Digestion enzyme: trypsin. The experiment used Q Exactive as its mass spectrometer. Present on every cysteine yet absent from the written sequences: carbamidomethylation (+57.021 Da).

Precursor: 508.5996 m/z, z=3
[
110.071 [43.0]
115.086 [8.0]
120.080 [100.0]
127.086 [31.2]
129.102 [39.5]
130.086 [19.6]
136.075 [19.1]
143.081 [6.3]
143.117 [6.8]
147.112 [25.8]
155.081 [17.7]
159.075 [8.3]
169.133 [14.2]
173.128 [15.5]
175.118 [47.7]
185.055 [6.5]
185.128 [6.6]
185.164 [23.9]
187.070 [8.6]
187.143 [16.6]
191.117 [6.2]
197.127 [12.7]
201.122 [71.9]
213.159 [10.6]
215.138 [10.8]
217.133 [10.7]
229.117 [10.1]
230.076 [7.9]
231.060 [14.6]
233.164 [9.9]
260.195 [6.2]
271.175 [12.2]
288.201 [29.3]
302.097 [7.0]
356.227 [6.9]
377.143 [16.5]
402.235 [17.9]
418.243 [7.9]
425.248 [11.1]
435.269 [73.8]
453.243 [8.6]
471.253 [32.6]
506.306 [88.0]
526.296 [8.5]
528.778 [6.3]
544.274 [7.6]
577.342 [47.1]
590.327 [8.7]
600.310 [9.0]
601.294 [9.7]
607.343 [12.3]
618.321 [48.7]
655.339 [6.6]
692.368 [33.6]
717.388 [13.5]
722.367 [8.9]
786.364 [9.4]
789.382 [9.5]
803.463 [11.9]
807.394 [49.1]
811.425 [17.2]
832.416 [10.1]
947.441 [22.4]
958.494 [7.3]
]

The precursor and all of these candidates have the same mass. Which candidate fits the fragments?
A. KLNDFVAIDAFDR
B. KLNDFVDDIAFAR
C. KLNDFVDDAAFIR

Candidate C. b and y ions with a match: 6 for A, 10 for B and 13 for C.

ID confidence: 0.99
Annotation: internal-AA-CO at 115.086 | immonium F at 120.080 | internal-AA at 143.081 | internal-DA-CO at 159.075 | y1+ at 175.118 | internal-DA at 187.070 | internal-ND at 230.076 | internal-DD at 231.060 | y2-NH3+ at 271.175 | y2+ at 288.201 | internal-DDA at 302.097 | b3+ at 356.227 | internal-NDF at 377.143 | y3-NH3+ at 418.243 | y3+ at 435.269 | b4-H2O+ at 453.243 | b4+ at 471.253 | y4+ at 506.306 | y5+ at 577.342 | a5+ at 590.327 | b5-H2O+ at 600.310 | b5-NH3+ at 601.294 | b5+ at 618.321 | y6+ at 692.368 | b6+ at 717.388 | y7-H2O+ at 789.382 | y7+ at 807.394 | b7+ at 832.416 | b8+ at 947.441
Probably mixed in: GPSLVVHTSVPFGVEHLEK, 4+, precursor 508.78. Ions: y1+ at 147.112 | b2+ at 155.081 | y4+ at 526.296 | y5+ at 655.339 | y7+ at 811.425 | y8+ at 958.494